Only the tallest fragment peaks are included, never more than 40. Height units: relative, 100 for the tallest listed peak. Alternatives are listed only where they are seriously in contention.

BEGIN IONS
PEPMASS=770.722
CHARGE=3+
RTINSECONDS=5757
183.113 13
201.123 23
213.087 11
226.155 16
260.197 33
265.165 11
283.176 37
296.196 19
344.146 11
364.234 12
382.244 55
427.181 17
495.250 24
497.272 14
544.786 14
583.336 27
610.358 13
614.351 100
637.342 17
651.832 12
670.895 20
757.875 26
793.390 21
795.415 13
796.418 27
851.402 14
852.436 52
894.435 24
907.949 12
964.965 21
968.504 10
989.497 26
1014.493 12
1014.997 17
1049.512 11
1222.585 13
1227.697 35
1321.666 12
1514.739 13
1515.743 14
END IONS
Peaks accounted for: {"260.197": "y2", "583.336": "y4", "795.415": "y6", "852.436": "y7", "989.497": "y8", "495.250": "y8++", "544.786": "y9++", "651.832": "y11++", "1514.739": "y13", "757.875": "y13++", "793.390": "y14++", "964.965": "y17++", "1014.493": "y18++", "283.176": "b3", "382.244": "b4", "497.272": "b5", "610.358": "b6", "796.418": "b8", "1222.585": "b12", "1321.666": "b13", "1515.743": "b15", "265.165": "b3-H2O", "364.234": "b4-H2O", "183.113": "b4-NH3++", "213.087": "internal-PD", "226.155": "internal-PK", "344.146": "internal-DID", "427.181": "internal-PDVD", "1014.997": "y18++ iso1"}
Putative peptide: GPKVDIDAPDVDVHGPDWHLK (confidence 99%)
Modified residues: none; Formula: C104H156N28O32; Protein match: Neuroblast differentiation-associated protein AHNAK (AHNAK, Q09666); Taxon: Homo sapiens

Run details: Species in the dataset: Homo sapiens and Mus musculus. Digestion enzyme: trypsin. Instrument for these spectra: Q Exactive.